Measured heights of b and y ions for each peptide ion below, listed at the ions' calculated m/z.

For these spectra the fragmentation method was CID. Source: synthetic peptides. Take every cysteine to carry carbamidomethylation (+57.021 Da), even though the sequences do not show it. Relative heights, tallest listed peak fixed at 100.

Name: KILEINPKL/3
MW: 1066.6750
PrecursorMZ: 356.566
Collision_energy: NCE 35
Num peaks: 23
132.102 19 y1
178.139 1 b3²⁺
179.128 12 y3²⁺
236.150 38 y4²⁺
242.186 13 b2
260.197 18 y2
292.692 21 y5²⁺
299.202 22 b5²⁺
355.270 1 b3
356.224 1 b6²⁺
357.213 5 y6²⁺
357.250 5 y3
404.750 1 b7²⁺
413.755 4 y7²⁺
468.797 20 b8²⁺
470.297 9 y8²⁺
471.293 71 y4
484.313 100 b4
584.377 3 y5
597.397 26 b5
711.440 3 b6
713.419 1 y6
808.493 1 b7

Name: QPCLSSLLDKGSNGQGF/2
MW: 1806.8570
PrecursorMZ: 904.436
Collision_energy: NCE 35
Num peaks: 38
351.166 4 y3
386.149 4 b3
408.188 14 y4
455.207 17 y9²⁺
499.233 10 b4
522.231 14 y5
568.291 13 y11²⁺
586.265 29 b5
600.308 13 b11²⁺
609.263 23 y6
611.807 13 y12²⁺
655.323 11 y13²⁺
666.284 53 y7
673.297 25 b6
700.846 22 b13²⁺
711.865 20 y14²⁺
729.356 32 b14²⁺
786.381 42 b7
791.880 73 y15²⁺
793.386 51 b15²⁺
794.379 100 y8
821.896 56 b16²⁺
840.406 91 y16²⁺
909.406 3 y9
1014.492 39 b9
1022.490 90 y10
1135.574 31 y11
1142.587 30 b10
1199.609 10 b11
1222.606 40 y12
1286.641 24 b12
1309.638 32 y13
1400.684 17 b13
1422.722 7 y14
1457.705 12 b14
1582.753 10 y15
1585.764 1 b15
1679.806 1 y16

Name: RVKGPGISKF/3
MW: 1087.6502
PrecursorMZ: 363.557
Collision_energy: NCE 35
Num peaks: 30
128.592 1 b2²⁺
166.086 48 y1
191.110 1 y3²⁺
192.640 1 b3²⁺
221.150 2 b4²⁺
247.652 1 y4²⁺
256.177 8 b2
269.677 7 b5²⁺
276.163 1 y5²⁺
294.181 3 y2
298.187 4 b6²⁺
324.689 28 y6²⁺
353.200 15 y7²⁺
354.729 27 b7²⁺
381.213 9 y3
384.272 51 b3
398.245 14 b8²⁺
417.248 2 y8²⁺
441.293 11 b4
462.293 100 b9²⁺
466.782 3 y9²⁺
494.297 3 y4
538.346 1 b5
551.319 15 y5
595.367 2 b6
648.372 1 y6
705.393 2 y7
708.452 10 b7
795.484 3 b8
833.488 1 y8

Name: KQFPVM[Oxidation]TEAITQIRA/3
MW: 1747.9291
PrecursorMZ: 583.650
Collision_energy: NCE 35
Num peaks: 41
180.124 1 y3²⁺
244.153 2 y4²⁺
246.156 20 y2
251.145 1 b4²⁺
257.161 1 b2
294.677 8 y5²⁺
351.219 8 y6²⁺
359.240 55 y3
374.197 10 b6²⁺
386.737 4 y7²⁺
404.229 22 b3
424.720 4 b7²⁺
451.259 4 y8²⁺
487.299 38 y4
489.242 42 b8²⁺
501.282 2 b4
501.783 6 y9²⁺
524.760 58 b9²⁺
575.300 11 y10²⁺
588.346 27 y5
600.350 10 b5
624.834 2 y11²⁺
631.826 27 b11²⁺
673.361 13 y12²⁺
695.855 100 b12²⁺
701.430 31 y6
746.895 3 y13²⁺
747.386 14 b6
752.397 68 b13²⁺
772.468 33 y7
810.924 7 y14²⁺
830.448 8 b14²⁺
848.433 4 b7
901.510 3 y8
977.476 8 b8
1002.558 4 y9
1048.513 9 b9
1149.593 1 y10
1161.597 4 b10
1262.645 1 b11
1390.703 1 b12

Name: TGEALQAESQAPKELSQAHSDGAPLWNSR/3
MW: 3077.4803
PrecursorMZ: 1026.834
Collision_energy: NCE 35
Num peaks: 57
288.119 1 b3
359.156 3 b4
376.194 3 y3
472.240 5 b5
508.251 1 y9²⁺
551.767 1 y10²⁺
562.273 6 y4
600.299 6 b6
620.297 9 y11²⁺
655.815 3 y12²⁺
656.331 2 b13²⁺
671.336 6 b7
675.357 2 y5
719.845 2 y13²⁺
720.852 3 b14²⁺
763.361 9 y14²⁺
772.410 51 y6
777.394 2 b15²⁺
800.378 7 b8
819.903 10 y15²⁺
820.910 1 b16²⁺
843.447 7 y7
884.939 8 b17²⁺
887.411 4 b9
900.469 59 y8
920.458 6 b18²⁺
988.987 25 b19²⁺
996.998 100 y18²⁺
1015.469 33 b10
1015.496 33 y9
1086.506 19 b11
1090.017 35 b21²⁺
1102.528 41 y10
1154.046 15 b23²⁺
1183.559 1 b12
1202.572 2 b24²⁺
1240.102 78 y23²⁺
1259.114 4 b25²⁺
1304.131 39 y24²⁺
1310.624 13 y12
1311.654 8 b13
1352.154 6 b26²⁺
1360.673 20 y25²⁺
1409.176 2 b27²⁺
1438.682 4 y13
1440.697 5 b14
1489.224 1 y28²⁺
1525.714 4 y14
1553.781 4 b15
1638.798 2 y15
1640.813 2 b16
1767.841 2 y16
1768.871 3 b17
1839.908 4 b18
1895.936 1 y17
1976.967 1 b19
1992.989 1 y18

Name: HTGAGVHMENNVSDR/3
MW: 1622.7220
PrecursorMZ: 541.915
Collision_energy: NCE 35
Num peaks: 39
175.119 10 y1
184.090 1 b4²⁺
189.093 1 y3²⁺
239.114 14 b2
262.135 1 b6²⁺
290.146 1 y2
296.135 1 b3
330.664 28 b7²⁺
352.670 1 y6²⁺
367.172 1 b4
377.178 15 y3
396.185 8 b8²⁺
417.191 1 y7²⁺
424.194 1 b5
460.706 13 b9²⁺
476.246 8 y4
482.711 12 y8²⁺
517.727 4 b10²⁺
523.262 14 b6
551.241 19 y9²⁺
574.749 7 b11²⁺
590.289 9 y5
600.775 1 y10²⁺
624.283 8 b12²⁺
629.286 6 y11²⁺
660.321 8 b7
664.804 6 y12²⁺
667.799 3 b13²⁺
693.315 100 y13²⁺
704.332 27 y6
725.312 24 b14²⁺
743.839 86 y14²⁺
791.362 1 b8
833.375 36 y7
920.404 1 b9
964.415 28 y8
1101.474 3 y9
1257.564 1 y11
1449.618 1 b14